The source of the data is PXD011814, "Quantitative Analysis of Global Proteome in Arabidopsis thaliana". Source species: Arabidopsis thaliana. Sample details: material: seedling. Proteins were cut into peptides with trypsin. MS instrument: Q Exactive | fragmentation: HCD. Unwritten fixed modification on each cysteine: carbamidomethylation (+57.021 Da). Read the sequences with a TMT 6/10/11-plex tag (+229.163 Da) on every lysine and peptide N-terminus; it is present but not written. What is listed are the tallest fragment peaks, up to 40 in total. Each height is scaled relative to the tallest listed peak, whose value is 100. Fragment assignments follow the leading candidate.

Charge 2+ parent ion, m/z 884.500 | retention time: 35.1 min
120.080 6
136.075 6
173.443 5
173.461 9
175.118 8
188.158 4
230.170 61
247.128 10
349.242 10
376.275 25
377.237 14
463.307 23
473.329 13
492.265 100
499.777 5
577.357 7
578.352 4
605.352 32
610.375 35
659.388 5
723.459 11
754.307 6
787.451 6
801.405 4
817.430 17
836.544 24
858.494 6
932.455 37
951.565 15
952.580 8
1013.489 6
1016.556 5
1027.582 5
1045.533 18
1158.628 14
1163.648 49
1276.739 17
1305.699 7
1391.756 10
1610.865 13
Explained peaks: 376.275: y1 | 463.307: y2 | 610.375: y3 | 723.459: y4 | 836.544: y5 | 951.565: y6 | 1163.648: y8 | 1276.739: y9 | 1391.756: y10 | 377.237: b1 | 492.265: b2 | 605.352: b3 | 817.430: b5 | 932.455: b6 | 1045.533: b7 | 1158.628: b8 | 1305.699: b9 | 349.242: a1 | 577.357: a3 | 120.080: F immonium | 230.170: intact tag
Proposed sequence: FDLPDDLIFSK, probability 99%
Modified residues: only the fixed ones | Calculated mass: 1766.9860 Da | Intensity explained: 80% | Bonds covered: 9 of 10 | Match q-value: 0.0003 | Residues whose order the peaks leave open: P4-D5